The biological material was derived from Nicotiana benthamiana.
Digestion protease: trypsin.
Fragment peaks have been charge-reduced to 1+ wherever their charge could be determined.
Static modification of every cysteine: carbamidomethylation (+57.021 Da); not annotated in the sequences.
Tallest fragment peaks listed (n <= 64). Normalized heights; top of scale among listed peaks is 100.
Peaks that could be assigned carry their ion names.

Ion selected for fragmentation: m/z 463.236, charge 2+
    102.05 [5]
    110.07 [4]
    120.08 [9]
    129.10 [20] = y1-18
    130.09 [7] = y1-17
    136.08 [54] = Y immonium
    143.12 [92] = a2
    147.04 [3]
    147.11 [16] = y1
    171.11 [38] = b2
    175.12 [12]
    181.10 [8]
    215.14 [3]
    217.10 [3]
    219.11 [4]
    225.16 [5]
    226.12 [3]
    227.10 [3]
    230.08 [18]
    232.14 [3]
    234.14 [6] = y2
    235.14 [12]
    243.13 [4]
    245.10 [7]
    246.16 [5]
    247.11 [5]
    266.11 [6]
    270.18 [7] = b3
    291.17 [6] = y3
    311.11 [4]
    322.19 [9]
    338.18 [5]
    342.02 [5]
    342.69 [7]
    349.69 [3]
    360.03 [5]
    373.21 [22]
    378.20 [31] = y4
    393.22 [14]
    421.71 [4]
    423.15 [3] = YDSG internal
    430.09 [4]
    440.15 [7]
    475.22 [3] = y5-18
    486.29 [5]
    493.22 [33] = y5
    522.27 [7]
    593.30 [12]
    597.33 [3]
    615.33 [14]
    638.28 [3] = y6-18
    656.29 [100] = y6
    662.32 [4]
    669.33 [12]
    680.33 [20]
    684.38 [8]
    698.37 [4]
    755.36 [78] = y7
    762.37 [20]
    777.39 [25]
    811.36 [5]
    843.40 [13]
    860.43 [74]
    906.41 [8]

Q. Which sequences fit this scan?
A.
* GLVYDSGSK (99%)

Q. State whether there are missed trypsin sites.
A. No.

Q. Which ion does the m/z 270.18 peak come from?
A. The ion b3 accounts for m/z 270.18: the first 3 residues (GLV), charge 1+.

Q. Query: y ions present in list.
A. y1, y2, y3, y4, y5, y6 and y7.